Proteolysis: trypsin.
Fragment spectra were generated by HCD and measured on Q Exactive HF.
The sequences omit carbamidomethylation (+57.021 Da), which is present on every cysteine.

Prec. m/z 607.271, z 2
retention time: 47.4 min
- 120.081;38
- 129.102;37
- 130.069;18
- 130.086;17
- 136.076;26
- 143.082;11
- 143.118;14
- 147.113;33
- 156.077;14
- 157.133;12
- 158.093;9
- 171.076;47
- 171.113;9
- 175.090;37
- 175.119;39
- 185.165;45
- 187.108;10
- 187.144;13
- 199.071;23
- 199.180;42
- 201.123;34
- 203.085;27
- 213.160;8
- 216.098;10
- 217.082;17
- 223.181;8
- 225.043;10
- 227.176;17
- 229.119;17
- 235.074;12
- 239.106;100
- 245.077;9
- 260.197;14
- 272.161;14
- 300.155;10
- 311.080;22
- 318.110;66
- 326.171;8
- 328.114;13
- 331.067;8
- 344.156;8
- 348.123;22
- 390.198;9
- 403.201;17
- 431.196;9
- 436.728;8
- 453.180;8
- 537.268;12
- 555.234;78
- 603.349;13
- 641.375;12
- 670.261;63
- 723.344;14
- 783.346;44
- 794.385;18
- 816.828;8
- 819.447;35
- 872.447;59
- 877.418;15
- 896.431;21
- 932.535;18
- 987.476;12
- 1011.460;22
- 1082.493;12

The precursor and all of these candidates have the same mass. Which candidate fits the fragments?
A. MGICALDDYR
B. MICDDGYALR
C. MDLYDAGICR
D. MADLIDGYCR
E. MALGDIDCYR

D - MADLIDGYCR.

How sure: 99%
Peak assignments:
- Y immonium, 136.08
- y_1-NH3, 158.09
- a_2, 175.09
- y_1, 175.12
- b_2, 203.09
- internal ADL, 300.16
- b_3, 318.11
- a_4, 403.20
- b_4, 431.20
- y_4, 555.23
- y_5, 670.26
- y_6, 783.35
- y_7, 896.43
- y_8, 1011.46
- y_9, 1082.49